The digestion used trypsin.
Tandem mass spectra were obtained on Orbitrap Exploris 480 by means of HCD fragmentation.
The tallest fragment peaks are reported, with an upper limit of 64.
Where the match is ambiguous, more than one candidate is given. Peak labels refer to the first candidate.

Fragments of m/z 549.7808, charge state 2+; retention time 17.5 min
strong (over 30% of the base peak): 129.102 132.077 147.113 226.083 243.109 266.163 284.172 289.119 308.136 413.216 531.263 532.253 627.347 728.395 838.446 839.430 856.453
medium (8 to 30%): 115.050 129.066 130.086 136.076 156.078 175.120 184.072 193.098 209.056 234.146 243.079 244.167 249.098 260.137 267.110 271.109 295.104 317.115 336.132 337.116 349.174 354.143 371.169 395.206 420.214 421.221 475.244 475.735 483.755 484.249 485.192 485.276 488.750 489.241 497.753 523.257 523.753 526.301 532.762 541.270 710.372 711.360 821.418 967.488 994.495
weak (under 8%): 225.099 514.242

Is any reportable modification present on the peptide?
No, nothing to report.

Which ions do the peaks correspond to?
147.113 y1+ +K
284.172 y2+ +H
413.216 y3+ +E
526.301 y4+ +I
627.347 y5+ +T
728.395 y6+ +T
856.453 y7+ +Q
243.109 b2+ +NQ
371.169 b3+ +Q
129.102 y1-H2O+
130.086 y1-NH3+
266.163 y2-H2O+
395.206 y3-H2O+
838.446 y7-H2O+
839.430 y7-NH3+
420.214 y7-NH3++
967.488 y8-NH3+
483.755 y8-H2O++
484.249 y8-NH3++
225.099 b2-H2O+
226.083 b2-NH3+
354.143 b3-NH3+
541.270 parent-NH3++
249.098 int(EH-H2O)
267.110 int(EH)

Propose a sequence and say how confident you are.
NQQTTIEHK
Match probability: 0.99